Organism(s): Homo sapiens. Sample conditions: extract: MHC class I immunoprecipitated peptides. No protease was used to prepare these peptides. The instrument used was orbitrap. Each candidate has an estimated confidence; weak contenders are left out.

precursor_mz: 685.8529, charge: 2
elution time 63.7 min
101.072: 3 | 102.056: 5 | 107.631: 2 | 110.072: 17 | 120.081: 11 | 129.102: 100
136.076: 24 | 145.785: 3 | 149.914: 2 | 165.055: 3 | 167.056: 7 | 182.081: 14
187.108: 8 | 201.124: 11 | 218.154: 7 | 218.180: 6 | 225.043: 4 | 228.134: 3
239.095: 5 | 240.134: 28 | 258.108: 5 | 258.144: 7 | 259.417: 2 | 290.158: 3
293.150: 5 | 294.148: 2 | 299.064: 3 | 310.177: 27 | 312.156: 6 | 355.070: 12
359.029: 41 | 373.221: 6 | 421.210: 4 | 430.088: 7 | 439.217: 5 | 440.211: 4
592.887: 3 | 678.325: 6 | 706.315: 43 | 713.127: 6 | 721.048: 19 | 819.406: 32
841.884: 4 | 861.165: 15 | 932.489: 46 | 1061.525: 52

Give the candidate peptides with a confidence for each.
{"(-17.03)-QTVQEHLIEKY": "95%"}

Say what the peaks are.
101.072 (imm Q), 102.056 (imm E), 110.072 (imm H), 136.076 (imm Y), 182.081 (y1), 201.124 (int. TV), 228.134 (int. VQ), 240.134 (int. EK-H2O), 258.108 (int. QE), 258.144 (int. EK), 293.150 (y2-NH3), 294.148 (b3-H2O), 310.177 (y2), 312.156 (b3), 421.210 (y3-H2O), 439.217 (y3), 440.211 (b4), 678.325 (a6), 706.315 (b6), 819.406 (b7), 932.489 (b8), 1061.525 (b9)

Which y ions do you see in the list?
y1, y2 and y3.

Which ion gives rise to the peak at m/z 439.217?
At m/z 439.217 the ion is y3, which denotes the last 3 residues (EKY), charge 1+.

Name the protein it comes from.
Exportin-1 (XPO1, O14980), residues 647 to 657.